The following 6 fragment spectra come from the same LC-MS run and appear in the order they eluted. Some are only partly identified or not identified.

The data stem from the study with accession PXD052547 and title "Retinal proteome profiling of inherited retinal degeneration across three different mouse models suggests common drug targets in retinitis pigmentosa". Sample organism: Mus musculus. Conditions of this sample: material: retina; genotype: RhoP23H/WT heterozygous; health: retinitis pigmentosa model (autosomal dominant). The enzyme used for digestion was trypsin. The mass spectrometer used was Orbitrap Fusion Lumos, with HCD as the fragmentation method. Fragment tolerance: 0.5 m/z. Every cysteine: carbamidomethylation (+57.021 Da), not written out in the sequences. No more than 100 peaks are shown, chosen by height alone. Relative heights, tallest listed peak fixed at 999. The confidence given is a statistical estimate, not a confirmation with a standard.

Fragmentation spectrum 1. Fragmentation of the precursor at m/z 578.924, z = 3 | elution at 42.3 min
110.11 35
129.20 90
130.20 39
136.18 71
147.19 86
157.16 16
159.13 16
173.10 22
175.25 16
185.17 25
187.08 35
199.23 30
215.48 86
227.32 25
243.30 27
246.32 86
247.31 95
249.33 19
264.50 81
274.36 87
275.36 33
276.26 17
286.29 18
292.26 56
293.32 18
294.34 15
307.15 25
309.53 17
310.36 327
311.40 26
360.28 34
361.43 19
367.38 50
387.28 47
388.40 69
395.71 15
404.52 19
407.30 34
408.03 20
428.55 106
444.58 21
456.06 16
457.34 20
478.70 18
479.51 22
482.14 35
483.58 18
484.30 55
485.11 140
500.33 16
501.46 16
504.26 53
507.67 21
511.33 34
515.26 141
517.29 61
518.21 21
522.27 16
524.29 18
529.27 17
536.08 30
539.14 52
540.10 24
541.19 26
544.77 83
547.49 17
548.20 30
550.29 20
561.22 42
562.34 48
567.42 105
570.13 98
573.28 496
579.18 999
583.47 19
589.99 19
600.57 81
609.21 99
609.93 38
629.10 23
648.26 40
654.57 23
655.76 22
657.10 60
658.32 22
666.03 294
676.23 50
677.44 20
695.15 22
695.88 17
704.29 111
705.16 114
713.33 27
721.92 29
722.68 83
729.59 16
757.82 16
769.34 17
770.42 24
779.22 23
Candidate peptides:
1. QYILECDHHGGDYK (99%)
Explained intensity: 30% | Order taken from the database: Q1-Y2, C6-H8, G10-Y13
Ion assignments: y1 +K = 147.19 | y5 = 539.14 | y6 +H = 676.23 | y9++ +CDH = 544.77 | y10++ +E = 609.21 | y11++ +L = 666.03 | y12++ +I = 722.68 | b3-H2O = 387.28 | b12-H2O++ = 704.29 | y2 or y8+++ = 310.36 | precursor-H2O+++ = 573.28 | Imm-H = 110.11 | Imm-Y = 136.18 | y5 iso1 = 540.10

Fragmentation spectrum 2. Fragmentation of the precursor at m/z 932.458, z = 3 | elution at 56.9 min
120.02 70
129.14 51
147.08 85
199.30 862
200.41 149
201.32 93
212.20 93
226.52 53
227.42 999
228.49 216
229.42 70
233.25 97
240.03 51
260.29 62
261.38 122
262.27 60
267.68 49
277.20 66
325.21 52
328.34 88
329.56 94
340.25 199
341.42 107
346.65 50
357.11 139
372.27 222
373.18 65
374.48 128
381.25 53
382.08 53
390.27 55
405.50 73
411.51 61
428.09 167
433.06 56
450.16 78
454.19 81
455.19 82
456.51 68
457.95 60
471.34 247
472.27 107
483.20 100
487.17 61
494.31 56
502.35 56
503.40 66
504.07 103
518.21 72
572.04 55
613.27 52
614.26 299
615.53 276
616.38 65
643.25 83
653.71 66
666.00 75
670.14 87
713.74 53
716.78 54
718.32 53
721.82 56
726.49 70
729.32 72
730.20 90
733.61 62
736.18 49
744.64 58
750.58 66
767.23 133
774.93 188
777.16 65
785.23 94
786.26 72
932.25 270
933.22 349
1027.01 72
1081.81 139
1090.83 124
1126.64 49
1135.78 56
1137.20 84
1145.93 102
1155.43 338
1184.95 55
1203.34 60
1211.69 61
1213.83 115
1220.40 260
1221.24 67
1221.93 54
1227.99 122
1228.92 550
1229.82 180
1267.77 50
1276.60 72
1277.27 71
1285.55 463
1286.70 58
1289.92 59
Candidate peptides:
1. IIIFEQENFQGHSHELSGPCPN(deam)LK (35%)
2. IIIFEQENFQ(deam)GHSHELSGPCPNLK (15%)
3. IIIFEQEN(deam)FQGHSHELSGPCPNLK (15%)
4. IIIFEQENFQGHSHELSGPCPNLK via the M+1 peak (15%)
Ion assignments, taking the likeliest candidate: y1 +K = 147.08 | y2 +L = 260.29 | y6 = 729.32 | y12++ = 670.14 | y14++ +GH = 767.23 | y19++ = 1090.83 | y20++ +E = 1155.43 | y21++ +F = 1228.92 | y22++ +I = 1285.55 | b2 +II = 227.42 | b3 +I = 340.25 | y1-H2O = 129.14 | y4-H2O = 454.19 | y4-NH3 = 455.19 | y5-H2O = 614.26 | b6-H2O = 726.49 | a2 = 199.30 | Imm-F = 120.02

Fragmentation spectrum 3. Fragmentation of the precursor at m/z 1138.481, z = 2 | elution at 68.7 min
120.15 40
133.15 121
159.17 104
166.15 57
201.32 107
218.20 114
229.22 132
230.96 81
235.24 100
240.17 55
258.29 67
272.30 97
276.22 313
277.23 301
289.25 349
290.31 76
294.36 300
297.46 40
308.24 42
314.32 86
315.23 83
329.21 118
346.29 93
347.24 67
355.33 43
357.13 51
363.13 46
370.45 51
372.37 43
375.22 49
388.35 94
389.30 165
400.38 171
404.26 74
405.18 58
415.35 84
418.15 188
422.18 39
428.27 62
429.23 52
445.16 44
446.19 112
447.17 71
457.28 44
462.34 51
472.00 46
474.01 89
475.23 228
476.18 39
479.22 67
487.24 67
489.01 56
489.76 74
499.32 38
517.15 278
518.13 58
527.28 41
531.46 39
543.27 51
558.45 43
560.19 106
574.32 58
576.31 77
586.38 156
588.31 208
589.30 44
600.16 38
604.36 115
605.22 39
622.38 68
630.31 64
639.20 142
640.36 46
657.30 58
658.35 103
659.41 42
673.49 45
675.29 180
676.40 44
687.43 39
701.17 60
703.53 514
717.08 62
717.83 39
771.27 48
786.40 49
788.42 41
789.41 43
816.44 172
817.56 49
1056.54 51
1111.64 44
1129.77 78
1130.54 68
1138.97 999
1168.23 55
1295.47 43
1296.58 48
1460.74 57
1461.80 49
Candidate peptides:
1. VECGAWIGYEHTSFCGQQF (99%)
Explained intensity: 37% | Protein's organism: Mus musculus | Order taken from the database: V1-E2, G8-E10, H11-S13
Ion assignments: y1 +F = 166.15 | y2 +Q = 294.36 | y3 +Q = 422.18 | y4 +G = 479.22 | y5 +C = 639.20 | y6 +F = 786.40 | y9 +HTS = 1111.64 | y12 +GYE = 1460.74 | b2 +VE = 229.22 | b3 +C = 389.30 | b4 +G = 446.19 | b5 +A = 517.15 | b6 +W = 703.53 | b7 +I = 816.44 | y2-H2O = 276.22 | y3-H2O = 404.26 | y4-NH3 = 462.34 | y5-NH3 = 622.38 | b4-H2O = 428.27 | b5-H2O = 499.32 | a2 = 201.32 | a4 = 418.15 | a6 = 675.29 | a7 = 788.42 | precursor-H2O++ = 1129.77 | Imm-F = 120.15 | Imm-W = 159.17 | b5 iso1 = 518.13 | y5 iso1 = 640.36 | b7 iso1 = 817.56 | y12 iso1 = 1461.80

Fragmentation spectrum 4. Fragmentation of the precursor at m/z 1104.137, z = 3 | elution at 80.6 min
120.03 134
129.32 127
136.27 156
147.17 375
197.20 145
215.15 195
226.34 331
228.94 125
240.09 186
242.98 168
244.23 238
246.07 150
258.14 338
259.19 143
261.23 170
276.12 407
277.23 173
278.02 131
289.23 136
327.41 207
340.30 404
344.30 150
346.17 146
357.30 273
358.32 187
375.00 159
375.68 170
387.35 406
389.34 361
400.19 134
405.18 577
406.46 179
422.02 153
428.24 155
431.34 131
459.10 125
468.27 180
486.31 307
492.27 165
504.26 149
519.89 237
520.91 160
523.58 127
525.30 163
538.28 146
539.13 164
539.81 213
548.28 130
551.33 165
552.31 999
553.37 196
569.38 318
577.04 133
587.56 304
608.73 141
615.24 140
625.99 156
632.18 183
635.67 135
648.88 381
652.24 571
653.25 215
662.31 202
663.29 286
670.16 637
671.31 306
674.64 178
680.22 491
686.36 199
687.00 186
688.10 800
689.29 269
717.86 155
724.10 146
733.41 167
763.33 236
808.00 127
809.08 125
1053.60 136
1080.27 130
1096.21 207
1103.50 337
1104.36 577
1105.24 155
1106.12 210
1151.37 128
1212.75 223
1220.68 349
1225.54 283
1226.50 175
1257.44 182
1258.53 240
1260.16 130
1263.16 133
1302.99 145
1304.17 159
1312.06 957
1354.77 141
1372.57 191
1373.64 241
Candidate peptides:
1. ELDQTTPQYMEN(deam)MEQVFEQCQQFEEK (30%)
2. ELDQTTPQYMENMEQ(deam)VFEQCQQFEEK (20%)
3. ELDQTTPQ(deam)YMENMEQVFEQCQQFEEK (20%)
4. ELDQTTPQYMENMEQVFEQCQ(deam)QFEEK (5%)
Ion assignments, taking the likeliest candidate: y1 +K = 147.17 | y2 +E = 276.12 | y3 +E = 405.18 | y4 +F = 552.31 | y5 +Q = 680.22 | y9 = 1225.54 | y10 +F = 1372.57 | y10++ = 687.00 | y20++ = 1312.06 | b2 +EL = 242.98 | b4 +DQ = 486.31 | b6 +TT = 688.10 | y5-H2O = 662.31 | y5-NH3 = 663.29 | b4-H2O = 468.27 | a2 = 215.15 | Imm-F = 120.03 | Imm-Y = 136.27 | y4 iso1 = 553.37 | b6 iso1 = 689.29 | y9 iso1 = 1226.50

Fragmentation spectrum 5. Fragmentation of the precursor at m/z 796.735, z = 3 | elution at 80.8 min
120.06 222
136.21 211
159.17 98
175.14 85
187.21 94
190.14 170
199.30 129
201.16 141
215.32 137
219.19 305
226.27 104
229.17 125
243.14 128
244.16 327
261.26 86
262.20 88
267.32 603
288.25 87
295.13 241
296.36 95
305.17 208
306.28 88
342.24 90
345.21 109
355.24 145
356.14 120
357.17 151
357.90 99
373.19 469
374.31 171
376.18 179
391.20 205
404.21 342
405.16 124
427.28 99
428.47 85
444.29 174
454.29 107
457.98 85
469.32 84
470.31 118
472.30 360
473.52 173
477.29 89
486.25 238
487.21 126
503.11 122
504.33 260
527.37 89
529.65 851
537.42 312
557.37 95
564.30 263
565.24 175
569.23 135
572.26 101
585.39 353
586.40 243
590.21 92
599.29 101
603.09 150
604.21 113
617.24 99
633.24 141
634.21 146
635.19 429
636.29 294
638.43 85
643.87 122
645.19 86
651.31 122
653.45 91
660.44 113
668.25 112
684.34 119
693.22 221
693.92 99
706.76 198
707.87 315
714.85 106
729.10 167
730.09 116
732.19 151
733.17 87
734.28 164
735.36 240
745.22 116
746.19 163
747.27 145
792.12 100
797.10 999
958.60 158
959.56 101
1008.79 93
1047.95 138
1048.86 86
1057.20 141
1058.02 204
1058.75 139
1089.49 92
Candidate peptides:
1. SGVEVLFNELEIPVEEHSFGR via the M+1 peak (65%)
2. SGVEVLFN(deam)ELEIPVEEHSFGR (15%)
Ion assignments, taking the likeliest candidate: y1 +R = 175.14 | b3 +SGV = 244.16 | b4 +E = 373.19 | b5 +V = 472.30 | b6 +L = 585.39 | b4-H2O = 355.24 | b5-H2O = 454.29 | y6 or b7 = 732.19 | Imm-F = 120.06 | b4 iso1 = 374.31

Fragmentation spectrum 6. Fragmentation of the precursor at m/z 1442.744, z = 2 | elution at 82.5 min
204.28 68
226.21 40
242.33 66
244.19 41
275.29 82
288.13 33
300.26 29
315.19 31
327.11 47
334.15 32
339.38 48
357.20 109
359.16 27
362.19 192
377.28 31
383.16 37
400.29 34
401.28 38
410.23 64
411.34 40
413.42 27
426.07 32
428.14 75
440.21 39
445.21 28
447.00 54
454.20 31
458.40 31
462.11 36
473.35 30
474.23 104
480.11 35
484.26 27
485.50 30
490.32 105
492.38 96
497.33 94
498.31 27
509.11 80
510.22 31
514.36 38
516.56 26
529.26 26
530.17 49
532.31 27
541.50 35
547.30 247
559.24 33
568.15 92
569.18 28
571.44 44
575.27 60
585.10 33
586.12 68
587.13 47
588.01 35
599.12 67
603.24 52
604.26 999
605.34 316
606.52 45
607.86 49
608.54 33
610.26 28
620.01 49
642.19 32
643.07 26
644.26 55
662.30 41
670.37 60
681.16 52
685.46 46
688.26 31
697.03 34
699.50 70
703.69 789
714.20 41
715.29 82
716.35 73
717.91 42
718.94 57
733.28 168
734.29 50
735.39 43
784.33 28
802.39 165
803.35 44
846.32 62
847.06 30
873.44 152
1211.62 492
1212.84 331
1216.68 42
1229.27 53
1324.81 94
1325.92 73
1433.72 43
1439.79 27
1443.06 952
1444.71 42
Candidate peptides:
1. LQDAFSAIGQNADLDLPQIAVVGGQSAGK via the M+1 peak (85%)
Explained intensity: 42% | Protein's organism: Mus musculus | Order taken from the database: L1-D3, I8-A12, D13-L14, P17-I19, A27-K29
Ion assignments: y3 +AGK = 275.29 | y4 +S = 362.19 | y5 +Q = 490.32 | y6 +G = 547.30 | y7 +G = 604.26 | y9 +VV = 802.39 | y10 +A = 873.44 | y13 +PQI = 1211.62 | y14 +L = 1324.81 | y15 +D = 1439.79 | b3 +LQD = 357.20 | b4 +A = 428.14 | b5 +F = 575.27 | b6 +S = 662.30 | b7 +A = 733.28 | b12 = 1216.68 | y6-H2O = 529.26 | b4-H2O = 410.23 | b6-H2O = 644.26 | b7-H2O = 715.29 | a4 = 400.29 | y7 iso1 = 605.34 | b7 iso1 = 734.29 | y9 iso1 = 803.35 | y14 iso1 = 1325.92